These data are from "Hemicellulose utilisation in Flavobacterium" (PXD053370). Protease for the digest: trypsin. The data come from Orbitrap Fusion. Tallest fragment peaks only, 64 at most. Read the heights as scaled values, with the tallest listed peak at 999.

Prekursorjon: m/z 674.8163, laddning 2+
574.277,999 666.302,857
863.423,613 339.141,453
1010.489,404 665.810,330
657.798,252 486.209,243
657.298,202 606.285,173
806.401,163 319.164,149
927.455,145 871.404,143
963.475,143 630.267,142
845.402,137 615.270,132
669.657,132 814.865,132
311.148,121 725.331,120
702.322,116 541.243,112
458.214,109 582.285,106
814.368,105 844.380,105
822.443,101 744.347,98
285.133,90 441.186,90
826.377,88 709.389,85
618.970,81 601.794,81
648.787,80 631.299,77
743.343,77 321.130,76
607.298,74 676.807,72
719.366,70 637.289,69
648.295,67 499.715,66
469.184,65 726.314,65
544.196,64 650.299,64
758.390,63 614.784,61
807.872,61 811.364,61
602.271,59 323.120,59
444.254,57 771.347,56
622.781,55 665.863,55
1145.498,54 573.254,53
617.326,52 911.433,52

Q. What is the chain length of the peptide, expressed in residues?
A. It contains 12 residues.

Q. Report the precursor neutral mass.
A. Neutral mass: 1347.618 Da; formula: (m/z − 1.00728) × 2.

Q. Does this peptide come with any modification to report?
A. No, there is none to report.

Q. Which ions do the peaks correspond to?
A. 319.164: y3 +DGK; 606.285: y5 +TW; 719.366: y6 +L; 806.401: y7 +S; 863.423: y8 +G; 1010.489: y9 +F; 574.277: y10²⁺ +H; 631.299: y11²⁺ +N; 339.141: b3 +SNH; 486.209: b4 +F; 630.267: b6 +GS; 743.343: b7 +L; 1145.498: b10 +TWD; 573.254: b10²⁺; 845.402: y8-H2O; 622.781: y11-NH3²⁺; 321.130: b3-H2O; 469.184: b4-NH3; 725.331: b7-H2O; 726.314: b7-NH3; 826.377: b8-H2O; 311.148: a3; 458.214: a4; 665.810: precursor-H2O²⁺; 666.302: precursor-NH3²⁺; 285.133: HF internal

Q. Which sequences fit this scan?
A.
  SNHFGSLTWDGK 0.99

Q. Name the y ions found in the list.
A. y3, y5, y6, y7, y8, y9, y10 and y11.